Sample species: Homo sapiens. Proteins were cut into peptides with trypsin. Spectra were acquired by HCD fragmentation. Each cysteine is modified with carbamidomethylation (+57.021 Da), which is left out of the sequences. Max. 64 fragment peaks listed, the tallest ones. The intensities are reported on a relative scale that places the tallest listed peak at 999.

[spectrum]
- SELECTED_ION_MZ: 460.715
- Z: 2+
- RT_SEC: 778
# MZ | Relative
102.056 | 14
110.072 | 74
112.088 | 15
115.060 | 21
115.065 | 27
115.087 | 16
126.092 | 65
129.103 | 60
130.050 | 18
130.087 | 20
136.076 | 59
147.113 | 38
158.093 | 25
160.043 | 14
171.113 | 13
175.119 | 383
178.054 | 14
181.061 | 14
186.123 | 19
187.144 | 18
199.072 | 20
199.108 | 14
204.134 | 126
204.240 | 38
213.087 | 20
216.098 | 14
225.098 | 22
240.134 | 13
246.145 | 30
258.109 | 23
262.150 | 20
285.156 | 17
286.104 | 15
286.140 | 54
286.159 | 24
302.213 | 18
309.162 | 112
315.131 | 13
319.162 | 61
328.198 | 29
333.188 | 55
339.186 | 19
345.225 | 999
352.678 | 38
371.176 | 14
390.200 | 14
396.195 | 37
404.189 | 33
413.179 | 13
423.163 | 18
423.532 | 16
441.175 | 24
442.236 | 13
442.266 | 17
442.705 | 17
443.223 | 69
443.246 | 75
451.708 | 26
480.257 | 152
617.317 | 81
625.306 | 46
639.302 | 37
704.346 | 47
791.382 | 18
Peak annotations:
a1 102.056
H immonium 110.072
R-NH3 immonium 112.088
b1 130.050
y1-NH3 158.093
y1 175.119
b2-H2O 199.072
y2 262.150
b3-H2O 286.104
y5²⁺ 309.162
y3 333.188
y6²⁺ 352.678
y7²⁺ 396.195
a4 413.179
b4-H2O 423.163
b4 441.175
precursor-H2O²⁺ 451.708
y4 480.257
y5 617.317
y6 704.346
y7 791.382
Candidate: [+42.0106]-SSSHFASR
Estimated probability: 99%
Mods: acetylation on the N-terminus
Theoretical neutral mass: 919.4148 Da
Explained intensity: 35%
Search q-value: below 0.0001
From protein: Disks large-associated protein 5 (DLGAP5, Q15398)
Position in protein: 2-9